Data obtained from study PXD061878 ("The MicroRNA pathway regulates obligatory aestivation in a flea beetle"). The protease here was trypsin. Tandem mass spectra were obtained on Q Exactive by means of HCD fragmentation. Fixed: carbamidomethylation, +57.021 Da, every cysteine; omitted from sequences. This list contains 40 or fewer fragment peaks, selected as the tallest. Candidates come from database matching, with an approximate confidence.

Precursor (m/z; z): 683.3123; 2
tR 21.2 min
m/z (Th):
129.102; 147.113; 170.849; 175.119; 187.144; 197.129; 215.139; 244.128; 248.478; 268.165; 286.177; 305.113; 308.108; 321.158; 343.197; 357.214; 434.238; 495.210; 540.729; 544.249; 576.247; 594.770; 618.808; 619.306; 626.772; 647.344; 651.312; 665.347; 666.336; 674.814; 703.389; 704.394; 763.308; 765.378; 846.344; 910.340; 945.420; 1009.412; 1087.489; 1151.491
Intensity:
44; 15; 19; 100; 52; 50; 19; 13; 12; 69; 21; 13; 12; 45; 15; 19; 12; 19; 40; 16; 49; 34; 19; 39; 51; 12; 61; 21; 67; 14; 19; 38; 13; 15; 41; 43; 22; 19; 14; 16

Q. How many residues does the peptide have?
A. Residue count: 12.

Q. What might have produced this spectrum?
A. ITAAVM[+15.9949]HMGCMK, probability 0.95

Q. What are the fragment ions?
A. 268.165 [b3-H2O], 651.312 [prec-CH4SO(2+)], 187.144 [a2], 626.772 [y11(2+)], 197.129 [b2-H2O], 576.247 [y10(2+)], 129.102 [y1-H2O], 910.340 [y7], 846.344 [y7-CH4SO], 540.729 [y9(2+)], 594.770 [y11-CH4SO(2+)], 945.420 [y8-CH4SO], 286.177 [b3], 495.210 [y4], 357.214 [b4], 1009.412 [y8], 215.139 [b2], 544.249 [y10-CH4SO(2+)], 1151.491 [y10], 147.113 [y1], 343.197 [internal TAAV], 1087.489 [y10-CH4SO], 763.308 [y6], 244.128 [internal TAA]

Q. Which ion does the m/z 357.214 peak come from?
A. At m/z 357.214 the ion is b4, which denotes the first 4 residues (ITAA), charge 1+.

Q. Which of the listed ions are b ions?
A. b2, b3 and b4.

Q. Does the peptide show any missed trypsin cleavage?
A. It has none.

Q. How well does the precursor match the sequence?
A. m/z (calc) = 683.3109; error = +2.0 ppm.